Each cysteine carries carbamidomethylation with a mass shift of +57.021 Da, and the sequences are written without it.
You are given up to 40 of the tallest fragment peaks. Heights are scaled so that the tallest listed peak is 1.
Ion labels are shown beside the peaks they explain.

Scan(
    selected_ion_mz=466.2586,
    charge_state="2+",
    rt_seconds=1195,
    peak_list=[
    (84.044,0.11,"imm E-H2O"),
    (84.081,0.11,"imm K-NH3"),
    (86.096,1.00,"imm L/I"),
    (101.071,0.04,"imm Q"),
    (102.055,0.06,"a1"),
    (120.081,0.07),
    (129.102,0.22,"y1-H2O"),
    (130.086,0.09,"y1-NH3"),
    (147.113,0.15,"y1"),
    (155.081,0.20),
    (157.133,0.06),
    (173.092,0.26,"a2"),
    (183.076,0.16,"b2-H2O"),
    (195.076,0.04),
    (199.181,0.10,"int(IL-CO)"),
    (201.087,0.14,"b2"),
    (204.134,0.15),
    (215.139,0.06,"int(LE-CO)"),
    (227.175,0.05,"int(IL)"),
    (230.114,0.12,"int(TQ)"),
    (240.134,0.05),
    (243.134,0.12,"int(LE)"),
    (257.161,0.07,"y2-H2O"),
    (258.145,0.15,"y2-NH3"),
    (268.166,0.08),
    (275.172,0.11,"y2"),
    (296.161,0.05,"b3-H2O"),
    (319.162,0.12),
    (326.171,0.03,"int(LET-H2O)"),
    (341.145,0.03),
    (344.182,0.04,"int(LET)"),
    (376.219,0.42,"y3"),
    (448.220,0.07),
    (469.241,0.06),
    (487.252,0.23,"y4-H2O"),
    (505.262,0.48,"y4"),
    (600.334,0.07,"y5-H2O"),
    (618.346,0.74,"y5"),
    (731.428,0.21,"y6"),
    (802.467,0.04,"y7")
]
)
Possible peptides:
1. EAILETQK, 99%
Mods: none | Chemical formula: C40H70N10O15 | Error: +0.5 ppm | Matched intensity: 85% | Bond coverage: 7 of 7 | From protein: Thylakoid lumenal 17.9 kDa protein, chloroplastic (KIW84_051717, A0A9D5AB14) | Observed mass: 930.503 Da | Stretches of unproven order: none

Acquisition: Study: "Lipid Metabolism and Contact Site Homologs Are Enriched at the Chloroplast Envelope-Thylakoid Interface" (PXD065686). Organism: Lathyrus oleraceus. Recorded for this sample: material: chloroplast membrane fraction; extract: sucrose gradient membrane fraction, in-gel tryptic digest. Enzyme: trypsin. Spectrometer: Orbitrap Eclipse.